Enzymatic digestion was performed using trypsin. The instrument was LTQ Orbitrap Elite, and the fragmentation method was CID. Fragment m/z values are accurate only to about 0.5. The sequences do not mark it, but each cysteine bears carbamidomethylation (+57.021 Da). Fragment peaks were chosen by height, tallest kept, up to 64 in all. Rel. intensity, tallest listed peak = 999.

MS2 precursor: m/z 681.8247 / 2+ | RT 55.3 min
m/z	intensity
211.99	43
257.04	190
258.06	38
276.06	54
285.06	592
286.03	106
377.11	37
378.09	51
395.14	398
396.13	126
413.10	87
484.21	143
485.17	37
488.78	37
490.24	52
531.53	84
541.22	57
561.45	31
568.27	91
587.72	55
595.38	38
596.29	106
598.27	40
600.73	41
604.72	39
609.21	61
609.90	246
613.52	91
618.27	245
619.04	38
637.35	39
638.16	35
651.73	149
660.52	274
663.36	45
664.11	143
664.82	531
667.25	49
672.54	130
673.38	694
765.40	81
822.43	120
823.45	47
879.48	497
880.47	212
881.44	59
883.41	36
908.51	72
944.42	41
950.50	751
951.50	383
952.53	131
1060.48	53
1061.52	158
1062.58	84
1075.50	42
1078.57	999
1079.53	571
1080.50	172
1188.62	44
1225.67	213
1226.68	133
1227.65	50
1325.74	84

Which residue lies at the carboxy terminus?
That is arginine (R).

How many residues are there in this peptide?
It contains 13 residues.

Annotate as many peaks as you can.
490.24 -> y4 | 765.40 -> y7 +SGM | 822.43 -> y8 +G | 879.48 -> y9 +G | 950.50 -> y10 +A | 1078.57 -> y11 +Q | 1225.67 -> y12 +F | 613.52 -> y12²⁺ | 285.06 -> b2 +HF | 413.10 -> b3 +Q | 484.21 -> b4 +A | 541.22 -> b5 +G | 598.27 -> b6 +G | 944.42 -> b10 | 1075.50 -> b11 +M | 1188.62 -> b12 +L | 1060.48 -> y11-H2O | 1061.52 -> y11-NH3 | 395.14 -> b3-H2O | 667.25 -> b7-H2O | 257.04 -> a2 | 485.17 -> b4 iso1 | 823.45 -> y8 iso1 | 880.47 -> y9 iso1 | 951.50 -> y10 iso1 | 1062.58 -> y11-NH3 iso1 | 1079.53 -> y11 iso1 | 1226.68 -> y12 iso1

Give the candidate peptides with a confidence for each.
HFQAGGSGMAMLR
Confidence in the match: 99%
Other candidates: none close

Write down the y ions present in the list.
y4, y7, y8, y9, y10, y11 and y12.

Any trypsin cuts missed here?
None.